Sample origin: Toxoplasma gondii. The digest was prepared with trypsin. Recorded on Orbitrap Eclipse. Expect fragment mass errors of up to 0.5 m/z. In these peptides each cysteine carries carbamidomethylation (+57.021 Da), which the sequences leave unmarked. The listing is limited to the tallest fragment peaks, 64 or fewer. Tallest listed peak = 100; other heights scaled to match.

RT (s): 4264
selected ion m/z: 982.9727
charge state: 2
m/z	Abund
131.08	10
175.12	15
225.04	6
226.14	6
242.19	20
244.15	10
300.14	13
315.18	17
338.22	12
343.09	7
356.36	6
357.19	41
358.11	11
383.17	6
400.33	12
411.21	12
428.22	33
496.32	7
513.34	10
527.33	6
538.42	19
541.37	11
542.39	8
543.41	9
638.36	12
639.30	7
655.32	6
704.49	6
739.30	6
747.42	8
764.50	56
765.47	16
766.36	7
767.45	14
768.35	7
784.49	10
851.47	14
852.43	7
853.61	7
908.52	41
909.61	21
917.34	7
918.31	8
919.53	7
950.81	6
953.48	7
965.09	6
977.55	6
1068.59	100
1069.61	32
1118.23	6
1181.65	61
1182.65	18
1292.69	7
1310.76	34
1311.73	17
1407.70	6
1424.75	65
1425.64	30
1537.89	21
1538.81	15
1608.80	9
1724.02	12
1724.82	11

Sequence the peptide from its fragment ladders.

The precursor appears at m/z 982.9727 with charge 2+; its neutral mass is 1963.931 Da.

We read the y series from the C-terminus, starting from water plus a proton (19.018):
y1 175.12: +156.10 = R
y2 338.22: +163.10 = Y
y4 538.42: +200.20 = a mass that would fit A + E, or L/I + S, or T + V
y6 764.50: +226.08 = a mass that would fit E + P, or L/I + L/I
y7 851.47: +86.97 = S
y8 908.52: +57.05 = G
y9 1068.59: +160.07 = C(+57.02)
y10 1181.65: +113.06 = L/I
y11 1310.76: +129.11 = E
y12 1424.75: +113.99 = N
y13 1537.89: +113.14 = L/I
y14 1608.80: +70.91 = A
y15 1724.02: +115.22 = D
Whole peptide (MH+) minus the last y ion: 240.92 = a mass that would fit K/Q + L/I

b series, read from the N-terminus, starting from a proton (1.007):
b2 242.19: +241.18 = a mass that would fit K/Q + L/I
b3 357.19: +115.00 = D
b4 428.22: +71.03 = A
b5 541.37: +113.15 = L/I
b6 655.32: +113.95 = N
b7 784.49: +129.17 = E

Putting the steps together: (241.18 Da)DALNELCGS(226.08 Da)(200.20 Da)YR. This is not a full sequence. L stands for leucine or isoleucine, which have the same mass.

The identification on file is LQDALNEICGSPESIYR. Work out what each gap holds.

241.18 = LQ (calculated 241.143)
226.08 = PE (calculated 226.095)
200.20 = SI (calculated 200.116)
The whole peptide comes to 1963.931 Da, against 1963.931 measured.

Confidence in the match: very strong, 99%
Peak labels:
- y9, 1068.59
- y12, 1424.75
- y10, 1181.65
- y6, 764.50
- y8, 908.52
- b3, 357.19
- y11, 1310.76
- b4, 428.22
- y9 iso1, 1069.61
- y12 iso1, 1425.64
- y13, 1537.89
- y8 iso1, 909.61
- b2, 242.19
- y4, 538.42
- y10 iso1, 1182.65
- y11 iso1, 1311.73
- y6 iso1, 765.47
- y13 iso1, 1538.81
- y1, 175.12
- y7, 851.47
- b7-NH3, 767.45
- b6-NH3, 638.36
- b4-NH3, 411.21
- y15, 1724.02
- y2, 338.22
- a4, 400.33
- b3 iso1, 358.11
- y15 iso1, 1724.82
- b5, 541.37
- b7, 784.49
- a5, 513.34
- y14, 1608.80
- y6-NH3, 747.42
- b7-NH3 iso1, 768.35
- y11-H2O, 1292.69
- y15-H2O^2+, 853.61
- y7 iso1, 852.43
- b6, 655.32
- y12-NH3, 1407.70